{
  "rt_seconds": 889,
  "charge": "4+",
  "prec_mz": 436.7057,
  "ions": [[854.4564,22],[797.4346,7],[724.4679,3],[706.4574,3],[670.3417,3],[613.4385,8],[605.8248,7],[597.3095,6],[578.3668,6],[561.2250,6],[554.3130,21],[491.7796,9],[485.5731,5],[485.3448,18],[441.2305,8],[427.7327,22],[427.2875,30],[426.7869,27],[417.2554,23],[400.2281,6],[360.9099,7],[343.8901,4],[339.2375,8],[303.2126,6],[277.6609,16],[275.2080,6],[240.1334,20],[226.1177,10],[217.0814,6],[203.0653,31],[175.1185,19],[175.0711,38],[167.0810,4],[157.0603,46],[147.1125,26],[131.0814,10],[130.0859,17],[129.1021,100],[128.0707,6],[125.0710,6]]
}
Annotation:
175.0711 → a2
175.1185 → y1
203.0653 → b2
277.6609 → y4^2+
303.2126 → y2
400.2281 → y3-NH3
417.2554 → y3
427.7327 → y8^2+
485.5731 → y13^3+
491.7796 → y9^2+
554.3130 → y4
597.3095 → y11-NH3^2+
605.8248 → y11^2+
670.3417 → y12^2+
797.4346 → y7
854.4564 → y8
Ranking:
* SDSDENNKGGSVHNKR | high
Bond coverage: 11 of 15
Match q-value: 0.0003
Protein match: Phospholipid:diacylglycerol acyltransferase (LRO1, P40345)
Location: 14-29
Neutral mass: 1742.794 Da

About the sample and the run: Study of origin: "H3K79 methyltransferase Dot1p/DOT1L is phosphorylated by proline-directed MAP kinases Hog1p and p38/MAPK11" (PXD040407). The origin of the sample is Saccharomyces cerevisiae. The digesting enzyme was trypsin. MS/MS acquired on Q Exactive HF.